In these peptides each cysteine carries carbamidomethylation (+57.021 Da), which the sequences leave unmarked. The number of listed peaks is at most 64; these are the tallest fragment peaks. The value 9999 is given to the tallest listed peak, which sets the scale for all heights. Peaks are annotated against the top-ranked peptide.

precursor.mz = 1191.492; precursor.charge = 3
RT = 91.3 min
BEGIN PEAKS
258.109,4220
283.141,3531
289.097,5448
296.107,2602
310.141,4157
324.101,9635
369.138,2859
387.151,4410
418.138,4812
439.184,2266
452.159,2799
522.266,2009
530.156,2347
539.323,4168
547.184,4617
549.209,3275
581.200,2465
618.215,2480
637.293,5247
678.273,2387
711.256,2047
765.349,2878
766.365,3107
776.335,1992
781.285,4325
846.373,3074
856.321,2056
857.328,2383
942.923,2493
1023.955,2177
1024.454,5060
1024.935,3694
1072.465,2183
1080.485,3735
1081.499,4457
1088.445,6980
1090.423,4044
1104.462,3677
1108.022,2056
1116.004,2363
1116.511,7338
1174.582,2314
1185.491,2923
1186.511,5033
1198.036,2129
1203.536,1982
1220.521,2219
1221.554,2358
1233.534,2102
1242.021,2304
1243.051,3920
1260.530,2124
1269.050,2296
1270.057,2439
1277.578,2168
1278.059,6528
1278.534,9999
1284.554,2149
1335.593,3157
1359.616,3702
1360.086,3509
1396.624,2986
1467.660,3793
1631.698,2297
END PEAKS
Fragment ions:
- y24++, 1278.534
- b2, 324.101
- b11, 1088.445
- CQE internal, 418.138
- CQEE internal, 547.184
- QEE internal, 387.151
- AAD internal, 258.109
- y3, 310.141
- y9, 1090.423
- PQG internal, 283.141
- b4, 549.209
- b12, 1185.491
- QEE-H2O internal, 369.138
- YCQ internal, 452.159
- a2, 296.107
- YCQE internal, 581.200
- y6-H2O, 678.273
- b25++, 1242.021
- y14-H2O, 1631.698
- b26-NH3++, 1269.050
- y4, 439.184
- b13, 1284.554
- b25-NH3++, 1233.534
- y7, 856.321
- PQGPAA internal, 522.266
Suggested sequence: YCPQGPAADGAPVSGDGHGEGPEYLAYCQEEAGY (prob. 90%)
PTMs: only the fixed ones
Elemental formula: C153H214N40O56S2
Intensity explained: 42%
Neutral mass: 3571.454 Da

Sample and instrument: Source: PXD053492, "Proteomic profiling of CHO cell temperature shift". The sample was prepared from Cricetulus griseus. Recorded for this sample: strain: CHO-K1 (monoclonal antibody producing); material: cells; medium: SFM-II; treatment: 37 °C (no shift). The enzyme used for digestion was trypsin. Fragmentation was carried out by HCD, with Orbitrap Eclipse as the instrument.